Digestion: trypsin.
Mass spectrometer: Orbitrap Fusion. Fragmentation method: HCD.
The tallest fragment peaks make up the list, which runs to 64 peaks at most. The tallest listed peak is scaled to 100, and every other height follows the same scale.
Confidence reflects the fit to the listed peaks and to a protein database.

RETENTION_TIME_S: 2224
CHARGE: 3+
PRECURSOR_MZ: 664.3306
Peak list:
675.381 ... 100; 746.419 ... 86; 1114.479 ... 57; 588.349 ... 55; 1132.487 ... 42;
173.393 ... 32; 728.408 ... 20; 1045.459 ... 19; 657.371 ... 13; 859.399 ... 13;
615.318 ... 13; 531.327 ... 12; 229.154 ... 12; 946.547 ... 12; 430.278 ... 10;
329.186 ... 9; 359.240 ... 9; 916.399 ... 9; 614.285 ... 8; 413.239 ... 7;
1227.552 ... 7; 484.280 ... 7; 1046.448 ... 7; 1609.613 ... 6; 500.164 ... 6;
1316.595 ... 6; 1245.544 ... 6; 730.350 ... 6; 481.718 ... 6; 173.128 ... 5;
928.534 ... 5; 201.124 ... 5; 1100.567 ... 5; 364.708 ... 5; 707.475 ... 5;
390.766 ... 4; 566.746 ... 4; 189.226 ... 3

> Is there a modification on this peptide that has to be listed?
No, nothing to report.

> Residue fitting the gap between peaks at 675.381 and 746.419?
The observed gap, 71.038, agrees with the residue mass of alanine (A), 71.037.

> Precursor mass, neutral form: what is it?
1989.970 Da, where the mass equals 3 times (m/z − 1.00728).

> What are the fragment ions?
y3 = 359.240 | y4 = 430.278 | y5 = 531.327 | y6 = 588.349 | y7 = 675.381 | y8 = 746.419 | y10 = 946.547 | b4 = 413.239 | b5 = 484.280 | b6 = 615.318 | b7 = 730.350 | b8 = 859.399 | b9 = 916.399 | b10 = 1045.459 | b11 = 1132.487 | b12 = 1245.544 | b13 = 1316.595 | y7-H2O = 657.371 | y7-H2O++ = 329.186 | y8-H2O = 728.408 | y8-H2O++ = 364.708 | y10-H2O = 928.534 | b11-H2O = 1114.479 | b12-H2O = 1227.552 | internal-SL-CO = 173.128 | internal-SL = 201.124

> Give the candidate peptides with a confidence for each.
LGLEAMDEGESLASGTALAR
Match confidence: 99%

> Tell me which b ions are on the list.
b4, b5, b6, b7, b8, b9, b10, b11, b12 and b13.

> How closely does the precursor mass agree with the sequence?
Theoretical m/z 664.3298; mass error +1.1 ppm.

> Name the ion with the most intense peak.
It is y7 at m/z 675.381: the last 7 residues (SGTALAR), charge 1+.

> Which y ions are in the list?
y3, y4, y5, y6, y7, y8 and y10.